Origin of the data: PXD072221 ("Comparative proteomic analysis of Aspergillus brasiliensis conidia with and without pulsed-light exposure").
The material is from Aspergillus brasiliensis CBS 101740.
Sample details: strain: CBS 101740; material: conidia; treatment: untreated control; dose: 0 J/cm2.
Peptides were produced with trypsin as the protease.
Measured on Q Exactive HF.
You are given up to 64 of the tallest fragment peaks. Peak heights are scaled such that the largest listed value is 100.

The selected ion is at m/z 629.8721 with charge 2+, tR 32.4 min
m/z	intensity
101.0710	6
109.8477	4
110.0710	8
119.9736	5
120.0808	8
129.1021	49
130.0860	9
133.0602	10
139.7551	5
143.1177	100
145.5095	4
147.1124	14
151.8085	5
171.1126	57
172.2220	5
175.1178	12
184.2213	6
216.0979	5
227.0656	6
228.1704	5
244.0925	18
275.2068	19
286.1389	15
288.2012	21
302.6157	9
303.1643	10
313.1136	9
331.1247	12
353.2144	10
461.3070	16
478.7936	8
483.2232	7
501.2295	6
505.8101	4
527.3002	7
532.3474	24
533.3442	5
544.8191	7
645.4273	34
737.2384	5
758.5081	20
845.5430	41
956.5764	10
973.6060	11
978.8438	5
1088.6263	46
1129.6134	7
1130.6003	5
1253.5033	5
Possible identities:
  AVDQSILASVKK [0.99]
Chemical formula: C55H99N15O18; Mass error: +0.3 ppm; Share of listed intensity explained: 76%; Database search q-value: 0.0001; Source protein: 60S ribosomal protein L6 (ASPBRDRAFT_64478, A0A1L9UQ94); Protein positions: 166-177; Species: Aspergillus brasiliensis; Stretches of unproven order: A1-V2, S9-V10
Matched peaks:
- immonium Q, 101.0710
- y1-H2O, 129.1021
- y1-NH3, 130.0860
- a2, 143.1177
- y1, 147.1124
- b2, 171.1126
- int. QS, 216.0979
- int. VK, 228.1704
- int. DQ, 244.0925
- y2, 275.2068
- b3, 286.1389
- int. DQS-H2O, 313.1136
- int. DQS, 331.1247
- y4, 461.3070
- y9-NH3^2, 478.7936
- b5-H2O, 483.2232
- b5, 501.2295
- y5, 532.3474
- y10^2, 544.8191
- y6, 645.4273
- y7, 758.5081
- y8, 845.5430
- y9-NH3, 956.5764
- y9, 973.6060
- y10, 1088.6263